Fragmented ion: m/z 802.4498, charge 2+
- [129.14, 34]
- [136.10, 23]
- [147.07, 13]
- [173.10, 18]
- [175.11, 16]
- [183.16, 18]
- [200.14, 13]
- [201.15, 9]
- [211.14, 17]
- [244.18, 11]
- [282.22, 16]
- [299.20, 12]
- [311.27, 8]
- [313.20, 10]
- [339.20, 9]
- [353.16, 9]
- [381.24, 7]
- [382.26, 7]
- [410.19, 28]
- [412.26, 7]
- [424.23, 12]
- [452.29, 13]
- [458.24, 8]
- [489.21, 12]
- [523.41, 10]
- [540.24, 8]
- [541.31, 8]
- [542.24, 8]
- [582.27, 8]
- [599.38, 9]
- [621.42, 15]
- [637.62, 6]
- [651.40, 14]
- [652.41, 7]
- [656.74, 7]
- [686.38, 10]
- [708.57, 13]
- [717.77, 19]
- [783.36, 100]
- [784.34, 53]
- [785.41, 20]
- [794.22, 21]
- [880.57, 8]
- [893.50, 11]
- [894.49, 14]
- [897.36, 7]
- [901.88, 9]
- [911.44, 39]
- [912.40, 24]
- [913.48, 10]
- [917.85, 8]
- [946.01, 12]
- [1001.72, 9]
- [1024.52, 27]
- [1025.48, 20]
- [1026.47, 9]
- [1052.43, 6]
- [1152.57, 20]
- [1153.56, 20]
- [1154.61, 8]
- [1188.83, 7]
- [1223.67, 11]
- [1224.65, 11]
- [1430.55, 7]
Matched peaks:
- y1+, 175.11
- y5+, 599.38
- y6+, 686.38
- y7+, 783.36
- y8+, 911.44
- y9+, 1024.52
- y10+, 1152.57
- y11+, 1223.67
- b4+, 381.24
- b5+, 452.29
- y5-NH3+, 582.27
- a4+, 353.16
- a5+, 424.23
- y7+ iso1, 784.34
- y8+ iso1, 912.40
- y9+ iso1, 1025.48
Proposed sequence: GLPLAQLQPSPQAQR
ID confidence: 99%
Close rivals: none
Chemical formula: C70H118N22O21; Monoisotopic mass: 1602.8842 Da; Precursor error: +0.5 ppm; Backbone bonds with an ion: 8 of 14; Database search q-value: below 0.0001; Measured neutral mass: 1602.885 Da; Stretches of unproven order: G1-L4, P11-Q14

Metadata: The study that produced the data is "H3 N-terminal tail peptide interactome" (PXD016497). The specimen is from Xenopus laevis. The sample: material: egg extract; extract: biotinylated H3.3 N-terminal tail peptide pull-down, streptavidin beads. Proteolysis was carried out with trypsin. Fragmentation: HCD; instrument: Orbitrap Fusion. Fragment masses are of low resolution, good to about 0.5 m/z.